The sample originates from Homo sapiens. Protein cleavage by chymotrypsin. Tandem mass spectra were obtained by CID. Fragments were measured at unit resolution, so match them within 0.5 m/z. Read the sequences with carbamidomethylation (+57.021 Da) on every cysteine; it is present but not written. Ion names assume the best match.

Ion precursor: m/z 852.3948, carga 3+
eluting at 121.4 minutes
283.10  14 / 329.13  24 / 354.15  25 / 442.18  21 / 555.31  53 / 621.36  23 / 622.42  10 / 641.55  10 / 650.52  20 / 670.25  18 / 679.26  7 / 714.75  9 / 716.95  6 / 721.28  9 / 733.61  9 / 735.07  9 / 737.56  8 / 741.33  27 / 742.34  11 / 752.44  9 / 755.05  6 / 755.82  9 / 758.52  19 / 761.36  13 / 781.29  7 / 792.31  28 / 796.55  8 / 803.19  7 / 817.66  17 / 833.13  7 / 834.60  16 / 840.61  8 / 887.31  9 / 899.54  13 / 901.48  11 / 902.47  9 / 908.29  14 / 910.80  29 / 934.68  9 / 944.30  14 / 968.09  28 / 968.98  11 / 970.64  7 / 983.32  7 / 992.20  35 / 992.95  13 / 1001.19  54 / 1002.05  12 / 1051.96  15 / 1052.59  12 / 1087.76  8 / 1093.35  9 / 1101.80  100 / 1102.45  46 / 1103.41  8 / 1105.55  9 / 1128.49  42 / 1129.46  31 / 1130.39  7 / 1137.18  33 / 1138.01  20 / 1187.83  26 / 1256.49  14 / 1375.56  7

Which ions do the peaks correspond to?
283.10  y2
329.13  b3
354.15  y3
442.18  b4
555.31  b5
621.36  y6
622.42  y6 13C
641.55  y13-H2O^2
650.52  y13^2
670.25  b6
714.75  y14^2
716.95  b13-H2O^2
741.33  b7
742.34  b7 13C
755.05  y15-H2O^2
781.29  y7
803.19  b15^2
901.48  b8
908.29  y17^2
968.09  b18^2
992.20  y19-H2O^2
1001.19  y19^2
1051.96  b20^2
1101.80  b21^2
1105.55  y11
1128.49  b10
1129.46  b10 13C
1137.18  b22^2
1187.83  b23^2
1256.49  b11

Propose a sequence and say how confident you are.
1) (pyro)-QGCLLDACQVQGHPGGLCPAVATY | 0.90

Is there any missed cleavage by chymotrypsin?
3, C-terminal to L4, L5 and L17.

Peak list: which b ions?
b3, b4, b5, b6, b7, b8, b10, b11, b15, b18, b20, b21, b22 and b23.

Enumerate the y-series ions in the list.
y2, y3, y6, y7, y11, y13, y14, y17 and y19.